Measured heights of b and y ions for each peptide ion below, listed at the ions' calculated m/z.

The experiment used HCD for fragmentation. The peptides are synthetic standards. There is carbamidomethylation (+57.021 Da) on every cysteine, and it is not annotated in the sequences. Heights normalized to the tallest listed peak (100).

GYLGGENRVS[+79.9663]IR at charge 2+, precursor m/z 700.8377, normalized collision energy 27
175.119[59] "y1"
221.092[27] "b2"
288.203[100] "y2"
334.176[14] "b3"
455.201[29] "y3"
534.253[23] "y9 2+"
554.270[11] "y4"
590.795[25] "y10 2+"
672.327[65] "y11 2+"
824.414[9] "y6"
847.406[19] "b8"
946.474[42] "b9"
1010.478[10] "y8"
1067.499[40] "y9"
1180.583[11] "y10"

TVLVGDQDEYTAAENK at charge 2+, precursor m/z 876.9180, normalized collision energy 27
147.113[2] "y1"
201.123[72] "b2"
261.156[14] "y2"
314.207[88] "b3"
390.198[11] "y3"
413.276[14] "b4"
461.235[19] "y4"
470.297[1] "b5"
532.273[15] "y5"
584.759[2] "y10 2+"
585.324[1] "b6"
633.320[18] "y6"
670.784[3] "y12 2+"
713.383[1] "b7"
720.318[20] "y13 2+"
776.860[31] "y14 2+"
796.384[13] "y7"
828.410[1] "b8"
925.426[9] "y8"
957.452[1] "b9"
1040.453[16] "y9"
1168.512[12] "y10"
1283.539[15] "y11"
1340.560[100] "y12"
1439.629[31] "y13"
1552.713[12] "y14"

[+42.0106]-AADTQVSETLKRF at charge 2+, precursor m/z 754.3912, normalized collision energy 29
185.092[16] "b2"
300.119[38] "b3"
322.187[22] "y2"
401.167[48] "b4"
440.748[2] "y7 2+"
450.282[13] "y3"
490.282[5] "y8 2+"
529.225[20] "b5"
554.311[9] "y9 2+"
563.366[10] "y4"
604.835[45] "y10 2+"
628.294[20] "b6"
662.349[19] "y11 2+"
664.414[21] "y5"
671.852[15] "b12 2+"
697.867[27] "y12 2+"
715.326[1] "b7"
793.457[17] "y6"
880.489[100] "y7"
979.557[55] "y8"
1107.616[23] "y9"
1208.663[12] "y10"
1323.690[6] "y11"
1394.727[1] "y12"

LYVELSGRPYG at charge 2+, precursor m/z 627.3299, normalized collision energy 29
239.103[2] "y2"
277.155[100] "b2"
336.155[15] "y3"
375.201[2] "y7 2+"
376.223[18] "b3"
459.756[1] "b8 2+"
489.256[3] "y9 2+"
492.257[3] "y4"
505.266[15] "b4"
549.278[30] "y5"
570.788[1] "y10 2+"
618.350[4] "b5"
636.310[73] "y6"
749.394[60] "y7"
878.437[76] "y8"
918.504[11] "b8"
977.505[76] "y9"
1140.568[7] "y10"

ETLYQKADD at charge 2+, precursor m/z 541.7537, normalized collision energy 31
134.045[22] "y1"
231.098[38] "b2"
249.072[17] "y2"
370.167[12] "y6 2+"
448.204[74] "y4"
576.262[50] "y5"
739.326[100] "y6"
852.410[28] "y7"

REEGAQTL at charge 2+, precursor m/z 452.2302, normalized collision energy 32
132.102[34] "y1"
233.150[40] "y2"
272.130[3] "b5 2+"
286.151[3] "b2"
336.159[2] "b6 2+"
386.683[4] "b7 2+"
415.194[11] "b3"
472.215[39] "b4"
543.252[100] "b5"
671.311[86] "b6"
772.358[19] "b7"

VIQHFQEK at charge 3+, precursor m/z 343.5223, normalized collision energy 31
147.113[41] "y1"
213.160[7] "b2"
276.155[28] "y2"
344.674[70] "y5 2+"
404.214[37] "y3"
408.704[11] "y6 2+"
465.246[19] "y7 2+"
551.282[100] "y4"
688.341[96] "y5"
816.400[11] "y6"